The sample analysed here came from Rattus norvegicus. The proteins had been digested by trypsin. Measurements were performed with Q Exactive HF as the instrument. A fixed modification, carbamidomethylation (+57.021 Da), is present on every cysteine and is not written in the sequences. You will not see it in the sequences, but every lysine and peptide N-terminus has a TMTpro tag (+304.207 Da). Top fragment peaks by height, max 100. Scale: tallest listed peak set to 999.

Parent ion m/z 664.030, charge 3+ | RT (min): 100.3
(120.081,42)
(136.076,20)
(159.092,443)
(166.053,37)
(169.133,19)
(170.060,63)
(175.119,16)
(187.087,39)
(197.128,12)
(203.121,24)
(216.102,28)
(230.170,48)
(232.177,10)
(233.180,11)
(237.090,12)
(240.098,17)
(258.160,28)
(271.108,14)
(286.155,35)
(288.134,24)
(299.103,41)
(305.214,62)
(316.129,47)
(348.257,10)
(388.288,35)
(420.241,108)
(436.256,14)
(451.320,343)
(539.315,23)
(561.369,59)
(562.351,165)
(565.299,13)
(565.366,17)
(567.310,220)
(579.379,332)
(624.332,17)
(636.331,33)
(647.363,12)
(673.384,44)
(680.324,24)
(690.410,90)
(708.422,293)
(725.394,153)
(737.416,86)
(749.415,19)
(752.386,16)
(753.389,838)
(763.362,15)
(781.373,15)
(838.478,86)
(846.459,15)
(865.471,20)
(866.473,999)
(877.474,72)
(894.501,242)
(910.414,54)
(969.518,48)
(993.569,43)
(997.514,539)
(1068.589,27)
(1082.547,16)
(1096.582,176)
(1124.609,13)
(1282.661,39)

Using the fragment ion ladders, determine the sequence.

For the precursor at m/z 664.030 in charge state 3+, the neutral mass is 1989.068 Da.

y series, C-terminal residue first, counted from water plus a proton (19.018):
y1 451.320: +432.302 = K(+304.21)
y2 579.379: +128.059 = Q
y3 708.422: +129.043 = E
y4 894.501: +186.079 = W
y5 993.569: +99.068 = V
y6 1124.609: +131.040 = M
What is left from the last y ion to MH+: 865.47 = an unread stretch

With a proton (1.007) as the starting point, the b ladder from the N-terminus reads:
b1 420.241: +419.234 = D with the terminal +304.21
b2 567.310: +147.069 = F
b3 753.389: +186.079 = W
b4 866.473: +113.084 = L/I
b5 997.514: +131.041 = M
b6 1096.582: +99.068 = V
b7 1282.661: +186.079 = W
From the last b ion up to MH+ less water: 689.40 = an unread stretch

The match is the peptide DFWLMVWEQK. Its calculated mass is 1989.068 Da. The masses do not tell L from I, so that choice is not read from the ladders.

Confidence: confident
Fragment annotation:
m/z 120.081: immonium F
m/z 159.092: immonium W
m/z 258.160: int VW-CO
m/z 286.155: int VW
m/z 288.134: int WE-CO
m/z 305.214: whole tag
m/z 316.129: int WE
m/z 420.241: b1
m/z 451.320: y1
m/z 539.315: a2
m/z 561.369: y2-H2O
m/z 562.351: y2-NH3
m/z 567.310: b2
m/z 579.379: y2
m/z 690.410: y3-H2O
m/z 708.422: y3
m/z 725.394: a3
m/z 753.389: b3
m/z 838.478: a4
m/z 866.473: b4
m/z 877.474: y4-NH3
m/z 894.501: y4
m/z 969.518: a5
m/z 993.569: y5
m/z 997.514: b5
m/z 1068.589: a6
m/z 1096.582: b6
m/z 1124.609: y6
m/z 1282.661: b7